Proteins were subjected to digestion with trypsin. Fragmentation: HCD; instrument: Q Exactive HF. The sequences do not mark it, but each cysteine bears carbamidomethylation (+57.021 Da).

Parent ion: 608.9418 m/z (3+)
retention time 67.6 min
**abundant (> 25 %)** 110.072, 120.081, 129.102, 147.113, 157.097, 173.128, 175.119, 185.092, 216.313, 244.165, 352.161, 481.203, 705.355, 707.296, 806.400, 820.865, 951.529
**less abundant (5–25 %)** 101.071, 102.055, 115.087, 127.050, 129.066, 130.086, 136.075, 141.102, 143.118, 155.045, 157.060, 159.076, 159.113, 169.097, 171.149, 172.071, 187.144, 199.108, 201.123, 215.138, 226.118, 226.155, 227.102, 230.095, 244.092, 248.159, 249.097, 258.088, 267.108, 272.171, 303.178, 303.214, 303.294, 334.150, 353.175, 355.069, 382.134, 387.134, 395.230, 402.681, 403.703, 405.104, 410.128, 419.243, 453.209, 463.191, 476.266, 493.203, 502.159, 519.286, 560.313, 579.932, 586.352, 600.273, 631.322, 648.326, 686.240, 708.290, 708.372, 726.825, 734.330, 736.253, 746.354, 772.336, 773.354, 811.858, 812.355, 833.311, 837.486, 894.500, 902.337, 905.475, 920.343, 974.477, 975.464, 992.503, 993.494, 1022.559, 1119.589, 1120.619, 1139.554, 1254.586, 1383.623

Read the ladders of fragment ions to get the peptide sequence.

A neutral mass of 1823.804 Da follows from the precursor at m/z 608.9418 with charge 3+.

From the C-terminus, the y series, with water plus one proton (19.018) as its origin:
y1 175.119: +156.101 = R
y2 303.214: +128.095 = K
y4 519.286: +216.072 = possibly D + T, or E + S
y5 648.326: +129.040 = E
y6 705.355: +57.029 = G
y7 806.400: +101.045 = T
y8 905.475: +99.075 = V
y9 992.503: +87.028 = S
y10 1139.554: +147.051 = F
y11 1254.586: +115.032 = D
y12 1383.623: +129.037 = E
Subtract the last y ion from the whole peptide (MH+): 441.19 = an unread stretch

b ions in order from the N-terminus, measured from a proton (1.007):
b2 185.092: +184.085 = possibly P + S
b? 686.240: +501.148 = an unread stretch
b? 833.311: +147.071 = F
b? 920.343: +87.032 = S

Between the cleavages of b 185.092 and y 1383.623, by the precursor mass: 257.10 = possibly A + W, or C(+57.02) + P, or E + Q

Sequence with mass gaps: (184.085 Da)(257.10 Da)EDFSVTGE(216.072 Da)KR.

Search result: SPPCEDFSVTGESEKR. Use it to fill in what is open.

SP accounts for the 184.085 gap (calc. 184.085).
PC[Carbamidomethyl] accounts for the 257.10 gap (calc. 257.083).
SE accounts for the 216.072 gap (calc. 216.075).
Calculated mass 1823.800 Da; observed 1823.804 Da.

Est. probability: 0.99
Peaks accounted for:
102.055  E immonium
120.081  F immonium
157.097  a2
175.119  y1
185.092  b2
303.214  y2
353.175  y6++
387.134  PCE internal
403.703  y7++
405.104  CED internal
502.159  PCED internal
519.286  y4
579.932  y15+++
648.326  y5
686.240  b6
705.355  y6
736.253  PCEDFS internal
772.336  y13++
806.400  y7
811.858  y14-H2O++
812.355  y14-NH3++
820.865  y14++
833.311  b7
902.337  b8-H2O
905.475  y8
920.343  b8
974.477  y9-H2O
975.464  y9-NH3
992.503  y9
1139.554  y10
1254.586  y11
1383.623  y12